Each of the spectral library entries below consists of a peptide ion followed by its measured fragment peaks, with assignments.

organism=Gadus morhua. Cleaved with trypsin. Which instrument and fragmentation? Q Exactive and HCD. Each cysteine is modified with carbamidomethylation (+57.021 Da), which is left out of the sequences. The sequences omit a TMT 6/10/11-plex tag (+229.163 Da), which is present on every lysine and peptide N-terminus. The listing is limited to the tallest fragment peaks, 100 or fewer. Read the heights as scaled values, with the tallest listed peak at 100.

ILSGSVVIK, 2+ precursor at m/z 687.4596
110.071[10]
120.081[17]
125.201[3]
125.212[4]
125.221[8]
125.224[3]
125.229[5]
125.232[3]
125.235[2]
125.238[10]
125.241[7]
125.243[4]
125.246[3]
125.250[6]
125.258[6]
125.268[2]
125.270[3]
125.277[11]
125.280[6]
125.282[4]
125.285[3]
125.289[3]
125.296[6]
125.299[8]
125.301[4]
125.317[5]
136.076[3]
158.092[3]
172.071[2]
173.149[7]
175.119[5]
175.156[3]
176.159[3]
186.153[4]
188.159[5]
229.167[4]
230.170[100] <intact tag>
248.180[43]
255.145[22]
272.171[5]
315.259[35] <a(1)>
343.254[48] <b(1)>
362.206[3]
376.275[40] <y(1)>
390.200[4]
400.275[3]
444.301[12]
456.337[18] <b(2)>
475.343[2]
489.359[24] <y(2)>
500.886[5]
501.046[7]
501.194[5]
513.360[3]
529.390[3]
543.370[10] <b(3)>
557.386[15]
571.293[4]
588.428[19] <y(3)>
600.391[7] <b(4)>
616.296[5]
659.428[4]
665.394[3]
670.363[6]
676.459[3]
678.453[3] <prec-H2O++>
678.899[4]
704.454[17]
758.495[4] <a(6)>
768.480[4] <b(6)-H2O>
774.530[5] <y(5)>
786.492[20] <b(6)>
803.521[9]
817.430[8]
831.549[11] <y(6)>
853.363[3]
885.559[21] <b(7)>
917.565[4]
918.581[19] <y(7)>
930.512[4]
931.516[5]
974.584[5]
991.611[4]
998.642[12] <b(8)>
1031.564[20]
1031.664[22] <y(8)>
1053.541[3]
1102.644[6]
1144.646[7]
1144.746[5]
1161.124[3]
1199.654[2]
1215.683[9]
1215.781[10]
1216.681[22]
1216.783[17]
1218.689[17]
1219.690[21]
1219.792[17]
1333.393[5]
Estimated probability: 99%

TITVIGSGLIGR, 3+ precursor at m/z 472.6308
110.072[23]
112.087[3] <imm R-NH3>
115.087[3]
118.330[4]
120.081[27]
125.221[4]
125.233[3]
125.241[10]
125.250[3]
125.279[9]
125.289[3]
125.298[6]
136.076[3]
141.102[4]
143.118[4] <int IG-CO>
158.092[7] <y(1)-NH3>
169.097[3]
171.113[6] <int IG>
175.119[16] <y(1)>
176.160[3]
184.071[3]
199.180[3]
208.657[3]
215.114[7] <y(2)-NH3>
230.170[67] <intact tag>
232.140[12] <y(2)>
248.180[21]
255.145[6]
257.171[5]
258.145[5] <int IGS>
261.212[3]
264.173[3]
269.161[4]
287.171[9]
297.155[4]
303.222[3] <a(1)>
313.243[3]
313.666[5]
315.166[11] <int IGSG>
315.259[4]
317.202[6]
319.209[3]
321.189[5] <y(7)-H2O++>
328.197[6] <y(3)-NH3>
330.269[3]
331.217[18] <b(1)>
343.254[10]
344.212[5]
345.224[21] <y(3)>
376.275[41]
386.259[7]
400.255[3]
400.275[3]
402.290[3]
416.306[5] <a(2)>
428.250[3]
430.286[14]
444.301[27] <b(2)>
455.342[5]
456.337[5]
458.235[7]
458.308[8] <y(4)>
477.323[5]
483.266[5]
501.044[5]
501.323[13]
501.360[3]
513.335[9]
515.329[22] <y(5)>
515.374[3]
517.354[8] <a(3)>
527.339[49] <b(3)-H2O>
528.832[4]
529.272[7]
529.332[6]
541.391[5]
543.370[27]
544.346[3]
545.349[100] <b(3)>
571.365[22]
580.319[10]
594.334[3]
600.390[6]
602.361[23] <y(6)>
616.422[16] <a(4)>
624.346[3]
626.325[12]
626.407[23] <b(4)-H2O>
641.372[12] <y(7)-H2O>
644.418[72] <b(4)>
659.383[88] <y(7)>
662.444[4]
690.438[15]
699.399[3]
718.433[8]
754.455[4] <y(8)-H2O>
757.502[6] <b(5)>
772.467[16] <y(8)>
814.524[4] <b(6)>
1333.381[3]
Estimated probability: 99%

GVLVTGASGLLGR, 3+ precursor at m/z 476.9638
110.072[17]
112.087[2] <imm R-NH3>
120.081[11]
125.218[3]
125.229[3]
125.235[4]
125.237[2]
125.239[7]
125.242[2]
125.248[2]
125.258[3]
125.273[3]
125.276[6]
125.279[5]
125.296[6]
125.316[2]
136.076[3]
137.602[4]
141.066[2]
158.092[5] <y(1)-NH3>
159.076[6]
159.092[2]
168.077[2]
169.134[3]
171.113[2]
173.150[2]
175.119[8] <y(1)>
183.113[6]
197.129[2]
215.114[3] <y(2)-NH3>
230.170[39] <intact tag>
232.140[5] <y(2)>
248.181[23]
254.150[2]
258.145[4] <int VTG>
262.184[2]
272.658[4]
286.655[3]
287.192[5] <b(1)>
292.702[2]
298.702[3]
301.207[3]
307.695[3]
315.259[5]
328.198[4] <y(3)-NH3>
329.239[2]
341.228[7]
343.254[13]
345.224[8] <y(3)>
358.265[7] <a(2)>
369.739[3]
376.276[29]
377.239[5]
386.260[30] <b(2)>
400.219[4]
400.276[9]
430.286[3]
433.297[7]
447.313[2]
456.338[19]
458.310[4] <y(4)>
459.312[5]
471.349[8] <a(3)>
473.365[5]
487.308[6]
499.344[100] <b(3)>
501.021[2]
501.045[3]
501.187[3]
504.334[12]
515.330[17] <y(5)>
524.307[2]
529.355[6]
556.402[3]
570.418[4] <a(4)>
579.338[2]
584.397[42]
596.397[2]
598.413[23] <b(4)>
602.362[23] <y(6)>
603.406[3]
614.383[2]
615.366[10]
632.393[10]
646.344[4]
655.434[3]
655.471[4]
667.472[2]
673.399[6] <y(7)>
683.466[18]
685.390[3]
695.466[17]
699.461[3] <b(5)>
712.411[2] <y(8)-H2O>
730.421[14] <y(8)>
745.477[2]
755.300[5]
756.483[7] <b(6)>
796.550[2]
831.469[9] <y(9)>
Estimated probability: 99%

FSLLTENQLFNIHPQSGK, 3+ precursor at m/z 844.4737
110.072[29] <imm H>
115.087[2]
120.081[11] <imm F>
125.222[3]
125.232[2]
125.241[5]
125.260[2]
125.280[4]
125.298[2]
125.318[2]
136.076[3]
159.092[2]
173.150[2]
175.119[3]
183.149[2]
188.160[2]
200.139[2]
211.144[2]
226.082[2] <int EN-H2O>
226.119[3] <int PQ>
230.170[27] <intact tag>
231.098[2] <int TE>
234.124[2] <int FN-CO>
235.119[4] <int HP>
243.109[5] <int NQ>
244.093[2] <int EN>
248.181[20]
251.150[2] <int IH>
262.119[3] <int FN>
343.254[2]
345.141[2] <int TEN>
345.167[3]
349.243[2] <a(1)>
373.224[5] <y(5)++>
375.202[2] <int LFN>
376.276[10] <y(1)>
377.239[6] <b(1)>
387.241[2]
432.748[6] <y(6)-H2O++>
433.297[9] <y(2)>
441.753[4] <y(6)++>
451.763[3]
464.271[6] <b(2)>
473.199[2] <int TENQ>
501.040[3]
517.790[4]
520.330[20] <y(3)>
526.303[3]
549.359[2] <a(3)>
572.814[2]
573.305[3]
576.299[2]
577.355[13] <b(3)>
581.819[16]
588.316[2]
590.325[2]
629.848[2]
631.361[4] <y(4)-NH3>
633.414[2]
638.361[5]
648.388[11] <y(4)>
662.444[2] <a(4)>
680.373[3]
690.439[24] <b(4)>
710.405[2]
727.430[2] <y(5)-H2O>
744.440[2]
745.442[100] <y(5)>
773.477[3] <b(5)-H2O>
791.487[13] <b(5)>
825.463[2]
825.959[2]
831.427[4]
838.797[2] <prec-NH3+++>
864.490[4] <y(6)-H2O>
882.500[9] <y(6)>
885.476[2] <b(13)-NH3++>
892.485[2]
892.534[2] <a(6)>
894.493[2]
902.519[3] <b(6)-H2O>
920.530[15] <b(6)>
928.516[3]
995.583[2] <y(7)>
1034.573[11] <b(7)>
1051.600[3]
1107.541[2]
1109.629[3] <y(8)>
1134.636[2] <a(8)>
1162.631[17] <b(8)>
1189.145[2]
1190.643[3]
1256.696[3] <y(9)>
1275.715[8] <b(9)>
1422.784[3] <b(10)>
1536.826[7] <b(11)>
1537.829[8] <b(11) isotope>
1649.914[3] <b(12)>
1650.912[4] <b(12) isotope>
2004.229[2]
Estimated probability: 99%

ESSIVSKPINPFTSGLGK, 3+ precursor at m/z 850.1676
110.072[14]
120.081[38] <imm F>
125.183[4]
125.203[5]
125.212[4]
125.219[6]
125.222[5]
125.231[8]
125.239[15]
125.242[9]
125.244[6]
125.248[5]
125.251[4]
125.259[5]
125.269[4]
125.277[9]
125.280[17]
125.282[6]
125.298[13]
125.308[4]
125.316[4]
133.043[7]
136.076[8]
159.092[4]
175.119[6]
183.149[7] <int PI-CO>
186.153[4]
188.159[6]
211.144[4] <int PI>
230.170[70] <intact tag>
248.181[100]
331.217[8] <a(1)>
359.212[16] <b(1)>
376.275[26] <y(1)>
430.250[4]
433.296[23] <y(2)>
442.322[5]
446.243[4] <b(2)>
447.313[6]
463.308[6]
477.323[7]
490.318[9]
500.878[5]
501.035[10]
501.205[5]
533.276[9] <b(3)>
542.349[5] <int SKP>
546.381[4] <y(3)>
559.292[6]
576.392[5]
581.365[13]
595.363[40] <b(7)++>
603.403[15] <y(4)>
643.890[4] <b(8)++>
646.325[6]
646.361[14] <b(4)>
657.399[4]
657.449[7] <int IVSK>
685.933[4]
686.433[13]
687.333[6]
690.435[22] <y(5)>
696.577[4]
700.432[15] <b(9)++>
743.457[6]
745.429[13] <b(5)>
757.452[37] <b(10)++>
791.482[22] <y(6)>
800.419[4]
821.140[4]
832.460[6] <b(6)>
844.165[4] <prec-H2O+++>
844.498[13] <prec-NH3+++>
865.515[5]
880.015[5]
902.146[4]
902.539[4] <y(13)++>
921.385[7]
938.550[6] <y(7)>
952.074[4] <y(14)++>
960.049[4]
990.401[12]
1017.594[5] <y(8)-H2O>
1022.574[4]
1032.594[4]
1034.600[5]
1035.602[39] <y(8)>
1057.591[5]
1095.647[5] <y(17)++>
1149.645[11] <y(9)>
1160.670[4]
1188.687[5]
1189.719[6] <b(7)>
1195.687[5]
1196.187[15]
1333.420[4]
1359.783[23] <y(11)>
1513.898[5] <b(10)>
1741.496[4]
2004.118[9]
Estimated probability: 99%